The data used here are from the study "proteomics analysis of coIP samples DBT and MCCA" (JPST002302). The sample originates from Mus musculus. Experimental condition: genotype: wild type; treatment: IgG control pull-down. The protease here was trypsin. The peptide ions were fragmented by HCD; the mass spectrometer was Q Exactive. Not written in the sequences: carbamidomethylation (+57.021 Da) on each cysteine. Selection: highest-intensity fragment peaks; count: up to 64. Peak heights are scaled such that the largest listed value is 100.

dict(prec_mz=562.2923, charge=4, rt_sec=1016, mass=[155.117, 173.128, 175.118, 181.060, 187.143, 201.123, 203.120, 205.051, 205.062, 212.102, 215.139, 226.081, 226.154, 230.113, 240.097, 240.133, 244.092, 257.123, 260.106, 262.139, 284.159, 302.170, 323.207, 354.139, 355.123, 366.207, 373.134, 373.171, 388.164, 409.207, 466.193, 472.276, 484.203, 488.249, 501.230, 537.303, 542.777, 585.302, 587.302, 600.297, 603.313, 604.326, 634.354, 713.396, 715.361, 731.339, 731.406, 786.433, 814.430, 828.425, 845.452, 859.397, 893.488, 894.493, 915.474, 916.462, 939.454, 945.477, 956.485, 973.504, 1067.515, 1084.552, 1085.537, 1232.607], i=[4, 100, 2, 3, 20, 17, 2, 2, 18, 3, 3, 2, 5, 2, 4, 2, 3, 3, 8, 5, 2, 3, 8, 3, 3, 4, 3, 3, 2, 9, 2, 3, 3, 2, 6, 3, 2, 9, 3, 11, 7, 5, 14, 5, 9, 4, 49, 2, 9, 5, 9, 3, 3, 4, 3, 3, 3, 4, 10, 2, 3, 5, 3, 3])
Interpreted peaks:
m/z 173.128: a2
m/z 187.143: int. TI-CO
m/z 201.123: b2
m/z 212.102: int. NP
m/z 215.139: int. TI
m/z 226.154: int. PK
m/z 244.092: int. DQ
m/z 257.123: int. QQ
m/z 260.106: int. MQ
m/z 262.139: y2
m/z 284.159: b3-H2O
m/z 302.170: b3
m/z 323.207: int. PPK
m/z 355.123: int. EDQ-H2O
m/z 366.207: y6²⁺
m/z 373.134: int. EDQ
m/z 373.171: int. KED
m/z 388.164: int. MQQ
m/z 409.207: y3
m/z 472.276: int. TIKE
m/z 488.249: int. PKFD
m/z 501.230: int. KEDQ
m/z 537.303: y4
m/z 542.777: y9-NH3²⁺
m/z 585.302: int. PPKFD
m/z 634.354: y5
m/z 713.396: y6-H2O
m/z 731.406: y6
m/z 828.425: y7-NH3
m/z 845.452: y7
m/z 915.474: b8
m/z 956.485: y8-NH3
m/z 973.504: y8
m/z 1232.607: y10
Putative peptide: TVTIKEDQVMQQNPPKFDK
Confidence: 99%
Mods: none; Theoretical neutral mass: 2245.1413 Da; Cleavages seen: 11 of 18; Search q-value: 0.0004; Measured neutral mass: 2245.140 Da